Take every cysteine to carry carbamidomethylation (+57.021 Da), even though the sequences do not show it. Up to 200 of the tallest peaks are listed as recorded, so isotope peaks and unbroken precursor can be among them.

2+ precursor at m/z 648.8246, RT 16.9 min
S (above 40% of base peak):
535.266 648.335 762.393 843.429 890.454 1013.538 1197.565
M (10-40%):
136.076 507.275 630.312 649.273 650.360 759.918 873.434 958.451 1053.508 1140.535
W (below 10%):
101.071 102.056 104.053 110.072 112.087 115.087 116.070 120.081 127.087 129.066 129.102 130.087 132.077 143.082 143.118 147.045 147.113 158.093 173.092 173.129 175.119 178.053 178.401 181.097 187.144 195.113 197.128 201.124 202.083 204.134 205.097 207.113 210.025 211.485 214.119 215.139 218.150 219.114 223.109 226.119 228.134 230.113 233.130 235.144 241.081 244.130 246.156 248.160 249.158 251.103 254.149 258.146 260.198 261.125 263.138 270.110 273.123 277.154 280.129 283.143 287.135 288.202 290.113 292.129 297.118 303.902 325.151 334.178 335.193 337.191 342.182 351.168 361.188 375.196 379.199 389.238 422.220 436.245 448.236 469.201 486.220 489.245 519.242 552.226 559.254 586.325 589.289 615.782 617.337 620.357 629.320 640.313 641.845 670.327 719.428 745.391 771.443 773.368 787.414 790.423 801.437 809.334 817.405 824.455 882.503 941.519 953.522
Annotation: y1 +R at 175.119, y2 +I at 288.202, y3 +C at 448.236, y4 +S at 535.266, y7 +QNI at 890.454, y8 +Y at 1053.508, y9 +S at 1140.535, y10 +G at 1197.565, b3 +VGS at 244.130, b7 at 762.393, y1-NH3 at 158.093, y7-NH3 at 873.434, b3-H2O at 226.119, a2 at 129.102, parent-NH3++ at 640.313, int IS-CO at 173.129, int IS at 201.124, int SY-CO at 223.109, int NI at 228.134, int SY at 251.103, int YQ at 292.129, Q immonium at 101.071, R-NH3 immonium at 112.087, Y immonium at 136.076
Likeliest peptide: VGSYQNISCIR [0.99]
Chemical formula: C54H89N17O18S
Error: +4.2 ppm
Protein match: tRNA (guanine-N(7)-)-methyltransferase (PPAR00522_LOCUS3003, A0A7S0YB59)

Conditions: The specimen is from Polytomella sp. SAG 198.80. Recorded for this sample: strain: SAG 198.80; material: cells; medium: HAP medium with acetate (1 gC/L); time: exponential growth phase. For digestion, trypsin was used. Instrument | Q Exactive HF.